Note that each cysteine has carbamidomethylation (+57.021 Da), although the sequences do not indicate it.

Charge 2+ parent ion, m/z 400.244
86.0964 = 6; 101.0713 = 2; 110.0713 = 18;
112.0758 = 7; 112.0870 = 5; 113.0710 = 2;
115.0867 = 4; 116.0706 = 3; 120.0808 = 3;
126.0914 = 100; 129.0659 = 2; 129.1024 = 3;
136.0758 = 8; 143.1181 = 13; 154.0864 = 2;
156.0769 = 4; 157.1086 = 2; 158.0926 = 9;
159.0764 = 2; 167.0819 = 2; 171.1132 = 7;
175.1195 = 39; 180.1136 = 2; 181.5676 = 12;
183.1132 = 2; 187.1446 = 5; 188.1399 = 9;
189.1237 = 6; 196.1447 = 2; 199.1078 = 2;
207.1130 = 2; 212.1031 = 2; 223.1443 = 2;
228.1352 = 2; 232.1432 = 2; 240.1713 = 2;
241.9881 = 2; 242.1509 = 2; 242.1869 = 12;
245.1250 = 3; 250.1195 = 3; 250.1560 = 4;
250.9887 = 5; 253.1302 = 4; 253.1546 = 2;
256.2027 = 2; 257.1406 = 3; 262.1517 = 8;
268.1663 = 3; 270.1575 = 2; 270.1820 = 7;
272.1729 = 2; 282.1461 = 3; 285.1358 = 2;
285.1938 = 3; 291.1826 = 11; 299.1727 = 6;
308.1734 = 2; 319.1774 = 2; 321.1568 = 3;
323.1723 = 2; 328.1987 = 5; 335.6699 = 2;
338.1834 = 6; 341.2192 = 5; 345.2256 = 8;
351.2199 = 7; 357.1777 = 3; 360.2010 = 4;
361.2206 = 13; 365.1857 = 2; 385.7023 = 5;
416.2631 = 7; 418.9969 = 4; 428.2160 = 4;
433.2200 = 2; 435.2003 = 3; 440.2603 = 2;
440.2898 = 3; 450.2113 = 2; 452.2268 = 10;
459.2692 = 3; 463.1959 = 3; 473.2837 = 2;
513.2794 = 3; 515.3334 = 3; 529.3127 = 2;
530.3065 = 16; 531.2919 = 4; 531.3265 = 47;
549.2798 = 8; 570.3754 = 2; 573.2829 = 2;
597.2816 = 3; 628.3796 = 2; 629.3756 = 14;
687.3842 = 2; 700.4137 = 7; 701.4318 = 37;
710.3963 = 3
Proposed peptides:
1) K(+42.01)GIVNAR - 75%
Measured neutral mass: 798.473 Da
Annotation:
L/I immonium	86.10
R-NH3 immonium	112.09
K(ac)-NH3 immonium	126.09
a1	143.12
y1-H2O	157.11
y1-NH3	158.09
y1	175.12
b2	228.14
b3	341.22
y3	360.20
b4	440.29
y4	459.27
y6	629.38

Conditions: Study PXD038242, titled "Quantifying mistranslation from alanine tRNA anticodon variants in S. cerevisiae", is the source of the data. The origin of the sample is Saccharomyces cerevisiae. Digested with trypsin. Peptides were fragmented with HCD and the spectra were recorded on Orbitrap Eclipse.